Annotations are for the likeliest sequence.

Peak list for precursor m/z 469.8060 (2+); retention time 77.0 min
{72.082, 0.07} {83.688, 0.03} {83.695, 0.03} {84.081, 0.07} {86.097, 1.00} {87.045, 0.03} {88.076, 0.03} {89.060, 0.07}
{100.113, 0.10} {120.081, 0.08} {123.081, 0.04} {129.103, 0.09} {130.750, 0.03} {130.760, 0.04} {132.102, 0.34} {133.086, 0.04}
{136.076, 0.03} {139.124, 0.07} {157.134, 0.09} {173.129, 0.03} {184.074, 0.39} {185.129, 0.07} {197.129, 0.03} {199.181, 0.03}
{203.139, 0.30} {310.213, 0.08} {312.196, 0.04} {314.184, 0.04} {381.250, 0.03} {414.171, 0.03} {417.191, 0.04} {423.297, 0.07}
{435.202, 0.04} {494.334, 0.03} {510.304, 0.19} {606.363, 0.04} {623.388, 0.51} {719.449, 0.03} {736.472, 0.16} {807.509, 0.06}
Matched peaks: 72.08 Imm-V; 84.08 Imm-K-NH3; 86.10 Imm-L/I; 132.10 y1; 185.13 y2-H2O; 197.13 int PV; 203.14 y2; 310.21 int PVL; 312.20 b6^2; 314.18 b3; 381.25 int APVL; 423.30 int PVLL; 494.33 int PVLLA; 510.30 b5; 606.36 b6-NH3; 623.39 b6; 719.45 b7-NH3; 736.47 b7; 807.51 b8
Plausible peptides:
- KNAPVLLAL (99%)
PTMs: none | Matched intensity: 70% | Bond coverage: 5 of 8 | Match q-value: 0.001 | From protein: Glucose-6-phosphate isomerase (GPI, P06744) | Location: 314-322 | Precursor neutral mass: 937.597 Da | Stretches of unproven order: K1-A3, P4-V5

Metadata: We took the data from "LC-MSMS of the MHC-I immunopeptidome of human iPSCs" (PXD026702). Species: Homo sapiens. Conditions of this sample: strain: Fibro-iPSC; material: cells; treatment: untreated; extract: MHC class I immunoprecipitation (W6/32). Sample preparation did not include digestion with a protease. The instrument in this experiment was Q Exactive HF.